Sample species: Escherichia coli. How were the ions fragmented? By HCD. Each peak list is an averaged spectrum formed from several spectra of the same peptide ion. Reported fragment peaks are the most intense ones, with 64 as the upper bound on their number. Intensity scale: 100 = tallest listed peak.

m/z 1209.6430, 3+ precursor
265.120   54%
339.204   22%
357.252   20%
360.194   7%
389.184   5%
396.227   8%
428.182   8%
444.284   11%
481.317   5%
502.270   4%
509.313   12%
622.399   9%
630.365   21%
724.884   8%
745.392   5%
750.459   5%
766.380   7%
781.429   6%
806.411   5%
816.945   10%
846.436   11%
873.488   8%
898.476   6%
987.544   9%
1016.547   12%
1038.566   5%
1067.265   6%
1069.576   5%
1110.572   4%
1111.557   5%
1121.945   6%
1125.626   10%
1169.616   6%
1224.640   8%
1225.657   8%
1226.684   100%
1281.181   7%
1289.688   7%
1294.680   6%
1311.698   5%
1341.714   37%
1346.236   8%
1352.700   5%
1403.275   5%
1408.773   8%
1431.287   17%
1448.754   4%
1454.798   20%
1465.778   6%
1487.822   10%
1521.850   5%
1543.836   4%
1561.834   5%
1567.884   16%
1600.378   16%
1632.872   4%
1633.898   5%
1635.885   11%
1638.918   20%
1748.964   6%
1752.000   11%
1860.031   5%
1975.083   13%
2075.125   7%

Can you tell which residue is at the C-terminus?
Lysine (K)

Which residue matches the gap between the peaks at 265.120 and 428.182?
The difference is 163.062, which corresponds to tyrosine (Y), residue mass 163.063.

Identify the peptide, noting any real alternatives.
TYYPQLGLIQLFDGEHLALIDPLGITDWSPLK
Chance of being right: 0.99

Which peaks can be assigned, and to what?
1226.68 y11+; 265.12 b2+; 1341.71 y12+; 339.20 internal-PQL; 630.37 y5+; 1638.92 y15+; 357.25 y3+; 1454.80 y13+; 1431.29 y26++; 1600.38 y29++; 1567.88 y14+; 1016.55 y9+; 509.31 internal-PQLGL; 444.28 y4+; 1752.00 y16+; 846.44 y7+; 1487.82 y27++; 622.40 internal-PQLGLI; 428.18 b3+; 1346.24 y24++; 1225.66 y22++; 396.23 internal-PQLG; 1289.69 y23++; 2075.13 y19+; 1281.18 y23-NH3++; 766.38 b6+; 1067.27 y29+++; 389.18 internal-YPQ; 745.39 y6+; 502.27 internal-YPQL